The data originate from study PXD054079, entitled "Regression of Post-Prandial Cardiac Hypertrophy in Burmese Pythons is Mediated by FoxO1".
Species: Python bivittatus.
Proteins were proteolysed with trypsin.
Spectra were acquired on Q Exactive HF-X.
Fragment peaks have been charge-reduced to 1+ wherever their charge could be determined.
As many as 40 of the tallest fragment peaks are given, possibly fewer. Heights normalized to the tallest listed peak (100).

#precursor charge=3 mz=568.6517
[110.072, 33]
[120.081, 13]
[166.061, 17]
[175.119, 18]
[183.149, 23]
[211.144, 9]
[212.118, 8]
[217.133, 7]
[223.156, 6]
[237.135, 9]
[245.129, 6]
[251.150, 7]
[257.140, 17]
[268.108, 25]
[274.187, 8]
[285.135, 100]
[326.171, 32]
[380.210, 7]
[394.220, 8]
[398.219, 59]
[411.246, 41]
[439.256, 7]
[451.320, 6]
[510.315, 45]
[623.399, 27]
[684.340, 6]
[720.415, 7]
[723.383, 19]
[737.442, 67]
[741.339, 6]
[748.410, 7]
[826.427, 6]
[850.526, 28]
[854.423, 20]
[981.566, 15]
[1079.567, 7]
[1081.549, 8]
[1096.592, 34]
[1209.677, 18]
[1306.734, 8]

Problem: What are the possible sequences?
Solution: FHLPLDMLNLVHVR (confidence 0.99)

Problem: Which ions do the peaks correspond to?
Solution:
175.119	y1 +R
274.187	y2 +V
411.246	y3 +H
510.315	y4 +V
623.399	y5 +L
737.442	y6 +N
850.526	y7 +L
981.566	y8 +M
1096.592	y9 +D
1209.677	y10 +L
1306.734	y11 +P
285.135	b2 +FH
398.219	b3 +L
723.383	b6 +PLD
854.423	b7 +M
1081.549	b9 +LN
394.220	y3-NH3
720.415	y6-NH3
1079.567	y9-NH3
380.210	b3-H2O
257.140	a2
826.427	a7
183.149	internal-LP-CO
211.144	internal-LP
223.156	internal-HL-CO
237.135	internal-VH
251.150	internal-HL
326.171	internal-PLD
439.256	internal-LPLD
684.340	internal-PLDMLN
110.072	imm(H)
120.081	imm(F)

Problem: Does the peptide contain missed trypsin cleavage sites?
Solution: Missed sites: 0.

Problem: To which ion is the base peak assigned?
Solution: The annotation at m/z 285.135 is b2, which stands for the first 2 residues (FH), charge 1+.